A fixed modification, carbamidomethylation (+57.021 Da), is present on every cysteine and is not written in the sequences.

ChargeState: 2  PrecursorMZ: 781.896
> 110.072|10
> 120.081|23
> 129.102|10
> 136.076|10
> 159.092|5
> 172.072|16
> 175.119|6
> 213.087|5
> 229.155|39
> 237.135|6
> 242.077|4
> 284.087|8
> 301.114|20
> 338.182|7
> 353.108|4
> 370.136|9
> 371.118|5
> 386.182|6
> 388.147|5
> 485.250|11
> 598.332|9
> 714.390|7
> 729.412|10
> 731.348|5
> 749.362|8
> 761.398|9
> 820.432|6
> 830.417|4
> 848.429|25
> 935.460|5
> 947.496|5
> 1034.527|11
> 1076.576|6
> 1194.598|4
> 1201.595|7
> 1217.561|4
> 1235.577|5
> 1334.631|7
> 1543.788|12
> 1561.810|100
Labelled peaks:
229.155,y2
1076.576,y9
172.072,b2
301.114,b3
388.147,b4
1235.577,b11
1334.631,b12
284.087,b3-17
370.136,b4-18
371.118,b4-17
1217.561,b11-18
338.182,int(THV)
386.182,int(FTH)
485.250,int(FTHV)
110.072,imm(H)
120.081,imm(F)
136.076,imm(Y)
Peptide matches:
1. NGESVSYLFTHVPL: probable
PTMs: none
Molecular formula: C72H107N17O22
Calculated monoisotopic mass: 1561.7777 Da
Intensity explained: 42%
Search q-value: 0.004
Protein: ribose-phosphate diphosphokinase (NEMVEDRAFT_v1g180130, A7RNC7)
Location: 305-318
Taxon: Nematostella vectensis

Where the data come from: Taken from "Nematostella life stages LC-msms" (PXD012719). The biological material was derived from Nematostella vectensis. The proteins underwent trypsin digestion. Run on Q Exactive. Charge deconvolution was applied to those fragments whose charge was readable.